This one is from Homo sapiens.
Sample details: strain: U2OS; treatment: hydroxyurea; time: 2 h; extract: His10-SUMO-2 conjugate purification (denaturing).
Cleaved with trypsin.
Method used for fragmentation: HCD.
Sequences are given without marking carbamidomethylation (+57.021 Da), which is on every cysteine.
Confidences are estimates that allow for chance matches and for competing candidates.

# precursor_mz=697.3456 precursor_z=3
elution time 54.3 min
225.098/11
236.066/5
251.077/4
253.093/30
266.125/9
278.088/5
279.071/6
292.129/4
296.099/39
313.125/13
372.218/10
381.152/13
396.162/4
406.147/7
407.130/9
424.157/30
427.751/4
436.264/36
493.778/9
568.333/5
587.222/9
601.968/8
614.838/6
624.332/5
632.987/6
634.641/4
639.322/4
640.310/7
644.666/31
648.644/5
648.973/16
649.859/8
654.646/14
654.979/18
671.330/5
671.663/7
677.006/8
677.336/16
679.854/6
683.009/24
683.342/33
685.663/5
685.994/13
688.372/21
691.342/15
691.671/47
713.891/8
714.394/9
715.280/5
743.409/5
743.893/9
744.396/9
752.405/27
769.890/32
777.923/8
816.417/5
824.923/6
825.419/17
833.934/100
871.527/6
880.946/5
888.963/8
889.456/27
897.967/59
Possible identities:
  (carb)-DHQYQFLEDAVRNQRK 90%
Mods: carbamylation on the N-terminus; Matched intensity: 59%; Cleavages seen: 8 of 15; Organism: Homo sapiens
Interpreted peaks: y7 = 871.527; y7^2 = 436.264; y8^2 = 493.778; y10^2 = 614.838; y11^2 = 688.372; y12^2 = 752.405; y13^2 = 833.934; y14^2 = 897.967; y15^3 = 644.666; b2 = 296.099; b3 = 424.157; b4 = 587.222; b5 = 715.280; y7-NH3^2 = 427.751; y12-NH3^2 = 743.893; y13-NH3^2 = 825.419; y14-H2O^2 = 888.963; y14-NH3^2 = 889.456; b2-H2O = 278.088; b3-H2O = 406.147; b3-NH3 = 407.130; a3 = 396.162; p-H2O^3 = 691.342; p-NH3^3 = 691.671; HQ internal = 266.125; QY internal = 292.129; y12-NH3^2+i = 744.396